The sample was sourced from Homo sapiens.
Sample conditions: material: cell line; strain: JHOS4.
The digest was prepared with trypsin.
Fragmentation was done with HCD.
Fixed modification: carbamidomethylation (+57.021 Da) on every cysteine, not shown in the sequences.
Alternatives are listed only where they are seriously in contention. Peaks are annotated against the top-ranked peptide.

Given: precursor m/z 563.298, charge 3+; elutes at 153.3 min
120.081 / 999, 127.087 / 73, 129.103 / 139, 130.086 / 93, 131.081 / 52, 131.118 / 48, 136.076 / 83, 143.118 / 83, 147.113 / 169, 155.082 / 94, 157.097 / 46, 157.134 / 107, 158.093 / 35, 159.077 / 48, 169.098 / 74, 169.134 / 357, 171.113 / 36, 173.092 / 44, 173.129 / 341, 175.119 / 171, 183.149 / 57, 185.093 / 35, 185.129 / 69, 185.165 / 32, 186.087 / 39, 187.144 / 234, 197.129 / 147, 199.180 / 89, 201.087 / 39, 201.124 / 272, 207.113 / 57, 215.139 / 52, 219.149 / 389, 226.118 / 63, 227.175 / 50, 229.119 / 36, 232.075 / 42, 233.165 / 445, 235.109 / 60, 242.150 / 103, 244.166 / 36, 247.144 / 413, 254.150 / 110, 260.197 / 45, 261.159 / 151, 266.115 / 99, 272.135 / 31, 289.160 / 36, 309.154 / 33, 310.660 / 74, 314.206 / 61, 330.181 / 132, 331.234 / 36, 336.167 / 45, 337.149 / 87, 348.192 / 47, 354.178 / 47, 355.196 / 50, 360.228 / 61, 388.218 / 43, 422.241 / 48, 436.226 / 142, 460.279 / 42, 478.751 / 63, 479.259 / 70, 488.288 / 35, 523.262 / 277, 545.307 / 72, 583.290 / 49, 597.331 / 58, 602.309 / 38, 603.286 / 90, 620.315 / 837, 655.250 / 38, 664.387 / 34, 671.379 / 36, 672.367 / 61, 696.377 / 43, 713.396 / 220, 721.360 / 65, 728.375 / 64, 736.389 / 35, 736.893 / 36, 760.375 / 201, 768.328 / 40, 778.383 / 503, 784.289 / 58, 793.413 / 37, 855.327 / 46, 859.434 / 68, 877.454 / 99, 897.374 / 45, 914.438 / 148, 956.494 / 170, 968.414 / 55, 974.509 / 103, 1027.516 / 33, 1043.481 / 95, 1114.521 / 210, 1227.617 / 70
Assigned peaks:
120.081 → Imm-F
127.087 → internal GP-CO
129.103 → internal VG-CO
131.081 → internal GT-CO
155.082 → internal GP
157.097 → internal VG
158.093 → y1-NH3
159.077 → internal GT
169.098 → internal PA
169.134 → internal PV-CO
175.119 → y1
185.093 → internal PS
186.087 → internal QG
197.129 → internal PV
207.113 → internal SF-CO
219.149 → a2
226.118 → internal GPA
233.165 → internal FL-CO
235.109 → internal SF
242.150 → internal LQ
247.144 → b2
254.150 → internal PVG
261.159 → internal FL
272.135 → y2-NH3
289.160 → y2
310.660 → y5(2+)
354.178 → internal QGPA
355.196 → internal PVGT
360.228 → b3
422.241 → internal PAPVG
436.226 → y3
478.751 → y9-H2O(2+)
488.288 → b4
523.262 → y4
545.307 → b5
602.309 → y5-H2O
603.286 → y5-NH3
620.315 → y5
696.377 → b7-NH3
713.396 → b7
721.360 → y6
760.375 → y7-H2O
778.383 → y7
793.413 → b8-NH3
859.434 → y8-H2O
877.454 → y8
956.494 → y9-H2O
974.509 → y9
1027.516 → y10-H2O
Possible sequences: {"VFLQGPAPVGTPSFNR as its M+1 isotope": "85%"}
PTMs: none
Intensity explained: 66%
Cleavages seen: 13 of 15
Taxon: Homo sapiens
Precursor neutral mass: 1686.872 Da (M+1 peak)
Residues whose order the peaks leave open: V1-F2, P6-A7